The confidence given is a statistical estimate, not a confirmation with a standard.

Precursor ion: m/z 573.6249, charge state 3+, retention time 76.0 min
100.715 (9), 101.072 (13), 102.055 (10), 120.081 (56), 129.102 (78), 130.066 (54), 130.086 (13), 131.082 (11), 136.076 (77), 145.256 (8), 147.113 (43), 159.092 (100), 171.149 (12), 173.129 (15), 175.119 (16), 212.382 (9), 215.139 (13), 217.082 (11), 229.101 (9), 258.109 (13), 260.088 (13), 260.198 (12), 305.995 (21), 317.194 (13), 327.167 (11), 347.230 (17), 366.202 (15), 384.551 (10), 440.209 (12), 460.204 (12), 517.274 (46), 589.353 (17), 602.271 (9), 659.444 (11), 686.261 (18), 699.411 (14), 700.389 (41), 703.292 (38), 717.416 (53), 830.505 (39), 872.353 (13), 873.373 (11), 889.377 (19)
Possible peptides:
1. KDTDENWLQEISLK | 0.99
Modifications: none
Elemental formula: C75H119N19O27
Monoisotopic mass: 1717.8523 Da
Precursor mass error: +0.3 ppm
Explained intensity: 55%
Cleavages seen: 8 of 13
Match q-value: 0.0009
Protein match: RNA polymerase sigma factor (sigG, Q182X5)
Position in protein: 191-204
Species: Clostridioides difficile
Measured neutral mass: 1717.853 Da
Assigned peaks:
100.715 9 ?
101.072 13 Q immonium
102.055 10 E immonium
120.081 56 ?
129.102 78 y1-H2O
130.066 54 ?
130.086 13 y1-NH3
131.082 11 ?
136.076 77 ?
145.256 8 ?
147.113 43 y1
159.092 100 W immonium
171.149 12 ?
173.129 15 ?
175.119 16 ?
212.382 9 ?
215.139 13 ?
217.082 11 int DT
229.101 9 ?
258.109 13 int QE
260.088 13 ?
260.198 12 y2
305.995 21 ?
317.194 13 ?
327.167 11 b3-H2O
347.230 17 y3
366.202 15 ?
384.551 10 ?
440.209 12 ?
460.204 12 b4
517.274 46 ?
589.353 17 y5
602.271 9 ?
659.444 11 ?
686.261 18 b6-NH3
699.411 14 y6-H2O
700.389 41 y6-NH3
703.292 38 b6
717.416 53 y6
830.505 39 y7
872.353 13 ?
873.373 11 ?
889.377 19 b7

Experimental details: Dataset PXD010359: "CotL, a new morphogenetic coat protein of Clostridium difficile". Taxon: Clostridioides difficile 630. The sample: strain: 630; material: spores; extract: total spore proteins, urea 8 M. Enzyme used for proteolysis: trypsin. MS2 spectra: HCD, acquired on Q Exactive HF.